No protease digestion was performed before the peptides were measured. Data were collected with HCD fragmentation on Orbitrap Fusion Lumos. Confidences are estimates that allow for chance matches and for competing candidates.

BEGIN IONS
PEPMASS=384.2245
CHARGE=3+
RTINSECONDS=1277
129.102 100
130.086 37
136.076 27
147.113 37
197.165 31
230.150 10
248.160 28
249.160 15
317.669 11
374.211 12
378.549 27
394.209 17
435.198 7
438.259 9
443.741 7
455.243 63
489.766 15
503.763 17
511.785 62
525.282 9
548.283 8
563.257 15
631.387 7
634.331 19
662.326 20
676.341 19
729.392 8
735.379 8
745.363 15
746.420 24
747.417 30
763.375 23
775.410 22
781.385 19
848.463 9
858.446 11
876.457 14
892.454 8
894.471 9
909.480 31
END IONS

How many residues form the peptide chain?
Its length is 9 residues.

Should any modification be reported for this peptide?
No reportable modification.

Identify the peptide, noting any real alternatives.
* KIYDRQVTK - 0.99

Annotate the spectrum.
129.102 is y1-H2O; 130.086 is y1-NH3; 136.076 is imm Y; 147.113 is y1; 230.150 is y2-H2O; 248.160 is y2; 378.549 is parent-NH3+++; 394.209 is b6-NH3++; 435.198 is internal YDR; 443.741 is b7-NH3++; 455.243 is y7++; 511.785 is y8++; 548.283 is internal IYDR; 563.257 is internal YDRQ; 631.387 is y5; 729.392 is y6-NH3; 746.420 is y6; 892.454 is y7-NH3; 909.480 is y7